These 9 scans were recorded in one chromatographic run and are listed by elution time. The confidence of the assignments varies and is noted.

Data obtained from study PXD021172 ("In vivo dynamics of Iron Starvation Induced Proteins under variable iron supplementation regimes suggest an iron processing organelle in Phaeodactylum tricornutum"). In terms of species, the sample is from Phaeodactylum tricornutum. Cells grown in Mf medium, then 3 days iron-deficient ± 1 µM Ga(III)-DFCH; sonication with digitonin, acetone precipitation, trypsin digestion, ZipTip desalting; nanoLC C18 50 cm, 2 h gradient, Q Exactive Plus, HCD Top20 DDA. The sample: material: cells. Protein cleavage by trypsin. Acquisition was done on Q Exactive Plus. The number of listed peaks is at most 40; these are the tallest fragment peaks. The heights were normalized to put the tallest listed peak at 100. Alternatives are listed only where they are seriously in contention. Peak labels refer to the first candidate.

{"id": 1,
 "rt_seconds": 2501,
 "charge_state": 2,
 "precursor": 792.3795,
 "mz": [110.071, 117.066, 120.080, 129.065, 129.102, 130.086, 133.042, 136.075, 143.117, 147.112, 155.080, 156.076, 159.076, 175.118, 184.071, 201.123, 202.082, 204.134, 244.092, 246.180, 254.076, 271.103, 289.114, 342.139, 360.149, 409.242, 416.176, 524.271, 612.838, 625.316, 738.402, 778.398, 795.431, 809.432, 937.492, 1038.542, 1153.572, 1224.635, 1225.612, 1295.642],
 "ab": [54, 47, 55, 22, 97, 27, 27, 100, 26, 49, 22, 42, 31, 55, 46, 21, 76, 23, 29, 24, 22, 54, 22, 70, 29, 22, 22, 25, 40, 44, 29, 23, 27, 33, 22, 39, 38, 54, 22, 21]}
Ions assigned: 117.07 is a1; 129.10 is y1-H2O; 130.09 is y1-NH3; 136.08 is imm Y; 147.11 is y1; 159.08 is internal SA; 184.07 is b2-H2O; 202.08 is b2; 246.18 is y2; 271.10 is b3-H2O; 289.11 is b3; 342.14 is b4-H2O; 360.15 is b4; 409.24 is y3; 416.18 is internal ADTQ; 524.27 is y4; 625.32 is y5; 738.40 is y6; 809.43 is y7; 937.49 is y8; 1038.54 is y9; 1153.57 is y10; 1295.64 is y12
Peptide call: (cam)-SGSAADTQALTDYVK
Estimated probability: 75%

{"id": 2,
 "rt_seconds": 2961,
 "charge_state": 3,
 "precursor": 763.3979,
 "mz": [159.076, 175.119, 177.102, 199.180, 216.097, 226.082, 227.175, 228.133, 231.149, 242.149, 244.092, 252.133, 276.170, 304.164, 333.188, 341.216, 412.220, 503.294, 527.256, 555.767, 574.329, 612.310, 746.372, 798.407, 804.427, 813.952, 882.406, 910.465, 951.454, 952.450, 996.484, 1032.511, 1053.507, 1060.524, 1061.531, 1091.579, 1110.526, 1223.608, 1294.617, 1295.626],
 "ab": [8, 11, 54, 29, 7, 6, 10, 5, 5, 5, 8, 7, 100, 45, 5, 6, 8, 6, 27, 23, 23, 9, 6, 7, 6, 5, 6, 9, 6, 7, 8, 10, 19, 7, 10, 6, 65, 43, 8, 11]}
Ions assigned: 199.18 is a2; 227.18 is b2; 341.22 is b3; 612.31 is y10++; 1060.52 is y9; 1223.61 is y10; 1294.62 is y11; 1295.63 is y11 isotope
Peptide call: IINEPTAAAIAYGLDQKGE(cam)EK
Estimated probability: 10%
Competing matches: IINEPTAAAIAYGLD(cam)QKGEEK 10%; IINEPTAAAIAYGLDQKGEE(cam)K 10%

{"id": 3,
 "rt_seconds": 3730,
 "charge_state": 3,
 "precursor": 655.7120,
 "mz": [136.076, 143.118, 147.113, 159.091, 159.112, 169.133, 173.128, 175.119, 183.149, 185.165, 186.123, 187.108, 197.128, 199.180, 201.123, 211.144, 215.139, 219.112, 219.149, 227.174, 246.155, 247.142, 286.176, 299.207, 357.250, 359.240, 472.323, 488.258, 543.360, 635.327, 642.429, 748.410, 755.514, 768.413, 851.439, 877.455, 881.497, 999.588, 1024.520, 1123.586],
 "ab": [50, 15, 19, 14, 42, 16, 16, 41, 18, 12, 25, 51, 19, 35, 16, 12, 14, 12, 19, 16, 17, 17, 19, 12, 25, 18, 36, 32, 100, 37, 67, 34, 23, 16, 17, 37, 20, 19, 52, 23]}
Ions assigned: 175.12 is y1; 186.12 is b2; 246.16 is y2; 299.21 is b3; 359.24 is y3; 472.32 is y4; 543.36 is y5; 642.43 is y6; 755.51 is y7; 881.50 is y16-NH3++; 999.59 is y9
Peptide call: GKLPVVNEQDELVALIAR at M+1
Estimated probability: 99%
Theoretical neutral mass: 1963.1102 Da
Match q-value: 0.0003

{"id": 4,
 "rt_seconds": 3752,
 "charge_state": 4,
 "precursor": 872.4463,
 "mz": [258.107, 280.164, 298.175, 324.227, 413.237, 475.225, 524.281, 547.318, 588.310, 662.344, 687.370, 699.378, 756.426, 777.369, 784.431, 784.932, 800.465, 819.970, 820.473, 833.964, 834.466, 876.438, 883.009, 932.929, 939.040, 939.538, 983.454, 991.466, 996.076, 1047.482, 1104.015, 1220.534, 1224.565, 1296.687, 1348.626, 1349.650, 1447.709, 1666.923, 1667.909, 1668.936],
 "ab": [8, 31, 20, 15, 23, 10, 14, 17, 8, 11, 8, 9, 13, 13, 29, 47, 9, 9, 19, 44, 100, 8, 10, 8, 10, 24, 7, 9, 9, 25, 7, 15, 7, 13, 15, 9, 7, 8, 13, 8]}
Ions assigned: 280.16 is b3-NH3; 324.23 is internal PLL; 547.32 is y5; 662.34 is y6; 777.37 is y7; 876.44 is y8; 932.93 is y17++; 983.45 is y18++; 991.47 is y9; 1047.48 is y20++; 1104.02 is y21++; 1220.53 is y11; 1348.63 is y12; 1447.71 is y13
Peptide call: AKPLLEQLQQELGATTSNDVKNDDVDDTTLGR at M+2
Estimated probability: 90%
Theoretical neutral mass: 3483.7329 Da
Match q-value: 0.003

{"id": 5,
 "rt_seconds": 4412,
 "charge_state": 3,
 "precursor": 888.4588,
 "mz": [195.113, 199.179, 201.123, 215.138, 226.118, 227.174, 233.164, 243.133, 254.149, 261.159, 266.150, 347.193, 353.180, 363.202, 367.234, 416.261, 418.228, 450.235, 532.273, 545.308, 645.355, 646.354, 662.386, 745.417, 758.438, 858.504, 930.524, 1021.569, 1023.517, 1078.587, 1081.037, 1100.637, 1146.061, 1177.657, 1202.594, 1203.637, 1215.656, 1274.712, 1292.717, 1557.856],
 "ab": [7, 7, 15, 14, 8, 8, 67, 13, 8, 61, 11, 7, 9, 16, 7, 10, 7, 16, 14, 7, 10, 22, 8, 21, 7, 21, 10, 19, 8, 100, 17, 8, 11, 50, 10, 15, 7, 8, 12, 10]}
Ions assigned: 215.14 is a2; 243.13 is b2; 1023.52 is b18++; 1202.59 is y21-NH3++
Peptide call: ELFKDEVRELGMALGIDEASVWR
Estimated probability: 40%
Competing matches: ILVLDEATSSVDSKTDQDVQETIR at M+1 20%

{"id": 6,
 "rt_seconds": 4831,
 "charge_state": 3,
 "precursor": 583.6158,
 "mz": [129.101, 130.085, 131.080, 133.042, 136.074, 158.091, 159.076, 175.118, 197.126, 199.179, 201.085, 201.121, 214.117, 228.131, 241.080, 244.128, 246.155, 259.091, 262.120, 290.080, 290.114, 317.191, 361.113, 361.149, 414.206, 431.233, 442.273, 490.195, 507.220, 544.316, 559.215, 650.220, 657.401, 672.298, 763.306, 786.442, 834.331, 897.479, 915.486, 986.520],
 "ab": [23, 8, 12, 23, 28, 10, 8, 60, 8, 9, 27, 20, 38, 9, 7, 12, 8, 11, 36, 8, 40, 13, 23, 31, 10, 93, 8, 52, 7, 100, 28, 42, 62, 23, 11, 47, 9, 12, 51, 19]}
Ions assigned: 131.08 is a1; 133.04 is imm C(cam); 158.09 is y1-NH3; 159.08 is b1; 175.12 is y1; 201.09 is internal AE; 228.13 is internal IN; 241.08 is internal EE-H2O; 246.16 is y2; 259.09 is internal EE; 262.12 is a2; 290.08 is internal EC(cam); 290.11 is b2; 317.19 is y3; 361.11 is internal AEC(cam); 361.15 is b3; 414.21 is y4-NH3; 431.23 is y4; 490.20 is b4; 544.32 is y5; 650.22 is b5; 657.40 is y6; 763.31 is b6; 786.44 is y7; 834.33 is b7; 897.48 is y8-H2O; 915.49 is y8; 986.52 is y9
Peptide call: (cam)-TMAEC(cam)LAEELINAAR
Estimated probability: 85%
Theoretical neutral mass: 1747.8233 Da
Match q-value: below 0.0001

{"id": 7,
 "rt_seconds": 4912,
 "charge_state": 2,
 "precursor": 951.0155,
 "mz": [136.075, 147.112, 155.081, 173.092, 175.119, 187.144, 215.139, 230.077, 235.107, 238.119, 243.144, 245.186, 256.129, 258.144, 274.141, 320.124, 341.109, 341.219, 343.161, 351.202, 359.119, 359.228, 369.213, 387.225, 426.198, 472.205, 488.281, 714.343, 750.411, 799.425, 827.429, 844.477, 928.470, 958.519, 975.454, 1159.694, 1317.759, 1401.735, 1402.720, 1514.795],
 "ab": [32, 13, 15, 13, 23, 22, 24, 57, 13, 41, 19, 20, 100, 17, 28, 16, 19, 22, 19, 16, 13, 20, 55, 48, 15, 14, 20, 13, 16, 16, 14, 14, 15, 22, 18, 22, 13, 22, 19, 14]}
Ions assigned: 155.08 is b2-H2O; 173.09 is b2; 245.19 is y2; 256.13 is b3-H2O; 274.14 is b3; 341.11 is internal E(cam)GD-H2O; 341.22 is internal LIN; 343.16 is internal IND; 359.12 is internal E(cam)GD; 359.23 is a4; 369.21 is b4-H2O; 387.23 is b4; 472.21 is internal LE(cam)GD; 844.48 is y7; 958.52 is y8; 1401.74 is y12; 1514.80 is y13
Peptide call: ATTLINDTINKLE(cam)GDLL
Estimated probability: 15%
Competing matches: ATTLINDTINKLEGD(cam)LL 15%

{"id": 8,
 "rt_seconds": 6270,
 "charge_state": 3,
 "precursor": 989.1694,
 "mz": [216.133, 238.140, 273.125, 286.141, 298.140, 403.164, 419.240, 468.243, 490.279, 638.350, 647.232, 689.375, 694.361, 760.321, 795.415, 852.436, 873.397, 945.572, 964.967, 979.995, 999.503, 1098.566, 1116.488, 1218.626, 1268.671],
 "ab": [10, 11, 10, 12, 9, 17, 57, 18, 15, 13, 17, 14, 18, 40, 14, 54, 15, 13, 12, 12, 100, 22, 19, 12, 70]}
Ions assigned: 286.14 is internal GDI; 403.16 is b3; 419.24 is y3; 468.24 is internal PVVGD; 490.28 is y4; 647.23 is b5; 694.36 is y6; 760.32 is b6; 795.42 is y7; 852.44 is y8; 873.40 is b7; 999.50 is y9; 1098.57 is y10; 1116.49 is b9; 1268.67 is y12
Peptide call: C(cam)LEDEIIENPVVGDIGLVFGTGFAPFR at M+1
Estimated probability: 99%
Theoretical neutral mass: 2963.4739 Da
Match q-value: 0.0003

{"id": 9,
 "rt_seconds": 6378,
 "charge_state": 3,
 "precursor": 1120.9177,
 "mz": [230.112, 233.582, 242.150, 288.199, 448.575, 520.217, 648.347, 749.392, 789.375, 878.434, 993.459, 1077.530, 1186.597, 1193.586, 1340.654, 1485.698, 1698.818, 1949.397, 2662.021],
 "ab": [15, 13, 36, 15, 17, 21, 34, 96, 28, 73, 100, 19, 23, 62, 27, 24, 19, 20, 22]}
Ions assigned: 749.39 is y7; 878.43 is y8; 993.46 is y9; 1193.59 is y11; 1340.65 is y12; 1698.82 is y16
Peptide call: TVKDLIWLLYDTSLLTSGFSLDEPATFASR at M+1
Estimated probability: 60%